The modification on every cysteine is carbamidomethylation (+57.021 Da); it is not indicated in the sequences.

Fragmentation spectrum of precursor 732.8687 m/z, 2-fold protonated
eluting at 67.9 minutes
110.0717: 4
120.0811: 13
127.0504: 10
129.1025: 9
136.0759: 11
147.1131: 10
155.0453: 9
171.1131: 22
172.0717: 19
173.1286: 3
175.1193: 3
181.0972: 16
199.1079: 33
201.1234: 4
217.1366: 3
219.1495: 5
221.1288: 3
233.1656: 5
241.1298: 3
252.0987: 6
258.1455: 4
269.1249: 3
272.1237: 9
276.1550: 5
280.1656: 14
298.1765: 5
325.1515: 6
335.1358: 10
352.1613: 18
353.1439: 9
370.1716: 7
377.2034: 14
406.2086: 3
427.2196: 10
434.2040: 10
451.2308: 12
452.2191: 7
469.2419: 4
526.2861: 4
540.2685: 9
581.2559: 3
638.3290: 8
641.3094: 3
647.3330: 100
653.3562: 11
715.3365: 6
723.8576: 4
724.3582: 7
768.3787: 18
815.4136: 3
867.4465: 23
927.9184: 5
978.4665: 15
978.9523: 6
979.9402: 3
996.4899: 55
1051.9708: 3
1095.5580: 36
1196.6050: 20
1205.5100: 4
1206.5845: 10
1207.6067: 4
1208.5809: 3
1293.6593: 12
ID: GNPTVEVDLYTEK - confident, 99%
Precursor error: +5.8 ppm
Matched intensity: 79%
Backbone bonds with an ion: 11 of 12
Source protein: Enolase (WBGene00096341, A0A2A6CXA8)
Position in protein: 16-28
Species: Pristionchus pacificus
Residues whose order the peaks leave open: G1-N2
Identified fragments:
y(1)-18: 129.1025
Y immonium: 136.0759
y(1): 147.1131
b(2)-17: 155.0453
internal PT-28: 171.1131
b(2): 172.0717
internal TV-28: 173.1286
internal PT-18: 181.0972
internal PT: 199.1079
internal TV: 201.1234
a(3): 241.1298
b(3)-17: 252.0987
y(2)-18: 258.1455
b(3): 269.1249
y(2): 276.1550
internal PTV-18: 280.1656
internal PTV: 298.1765
b(4)-18: 352.1613
b(4)-17: 353.1439
b(4): 370.1716
y(3): 377.2034
internal PTVE: 427.2196
b(5)-18: 451.2308
b(5)-17: 452.2191
b(5): 469.2419
internal PTVEV: 526.2861
y(4): 540.2685
b(6)-17: 581.2559
y(11)-18^2: 638.3290
y(11)^2: 647.3330
y(5): 653.3562
precursor-18^2: 723.8576
precursor-17^2: 724.3582
y(6): 768.3787
y(7): 867.4465
y(8): 996.4899
y(9): 1095.5580
y(10): 1196.6050
y(11): 1293.6593

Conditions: Species in the dataset: Caenorhabditis briggsae and Pristionchus pacificus. Recorded for this sample: material: whole animals (gravid adults); genotype: wild type; treatment: IgG control (rabbit IgG); time: adult; extract: immunoprecipitation. The digest was prepared with trypsin. MS/MS on Q Exactive Plus, fragmentation by HCD.